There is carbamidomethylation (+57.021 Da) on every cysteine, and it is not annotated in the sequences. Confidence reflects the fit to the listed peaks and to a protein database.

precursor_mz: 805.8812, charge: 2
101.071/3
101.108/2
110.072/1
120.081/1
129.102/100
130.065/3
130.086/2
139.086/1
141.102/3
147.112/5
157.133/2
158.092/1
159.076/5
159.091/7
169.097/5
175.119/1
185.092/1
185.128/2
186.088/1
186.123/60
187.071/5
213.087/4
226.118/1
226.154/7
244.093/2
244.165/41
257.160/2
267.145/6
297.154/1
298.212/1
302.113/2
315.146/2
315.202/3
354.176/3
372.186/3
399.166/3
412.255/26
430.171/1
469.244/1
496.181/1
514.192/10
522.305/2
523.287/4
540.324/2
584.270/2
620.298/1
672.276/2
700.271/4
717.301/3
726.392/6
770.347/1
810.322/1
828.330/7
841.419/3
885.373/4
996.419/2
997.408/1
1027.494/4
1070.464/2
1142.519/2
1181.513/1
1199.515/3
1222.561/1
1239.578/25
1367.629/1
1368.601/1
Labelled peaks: 101.071 Q immonium; 101.108 K immonium; 129.102 y1-H2O; 130.086 y1-NH3; 147.112 y1; 159.076 a2; 159.091 W immonium; 187.071 b2; 226.154 y2-H2O; 244.093 b3; 244.165 y2; 257.160 int. AGK; 297.154 int. QPA; 315.202 y3; 354.176 b4-H2O; 372.186 b4; 399.166 int. PDW; 412.255 y4; 430.171 int. DWQ; 469.244 b5; 514.192 int. PDWD; 523.287 y5-NH3; 584.270 b6; 620.298 y10++; 700.271 int. PDWDW; 726.392 y6; 770.347 b7; 828.330 int. PDWDWQ; 841.419 y7; 885.373 b8; 1027.494 y8; 1142.519 y9; 1181.513 b10-H2O; 1199.515 b10; 1222.561 y10-NH3; 1239.578 y10
Potential peptides:
* DAGKPDWDWQPAPK, probability 0.99
Formula: C74H103N19O22
Calculated monoisotopic mass: 1609.7525 Da
Mass error: -2.9 ppm
Bonds covered: 11 of 13
Taxon: Bordetella bronchiseptica
Measured neutral mass: 1609.748 Da
Residues whose order the peaks leave open: D1-A2, W9-Q10

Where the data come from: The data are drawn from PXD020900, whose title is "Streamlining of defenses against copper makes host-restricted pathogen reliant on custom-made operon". Derived from Bordetella bronchiseptica. The sample: material: cells; medium: Stainer-Scholte medium. Proteins were proteolysed with trypsin. Source instrument: Q Exactive.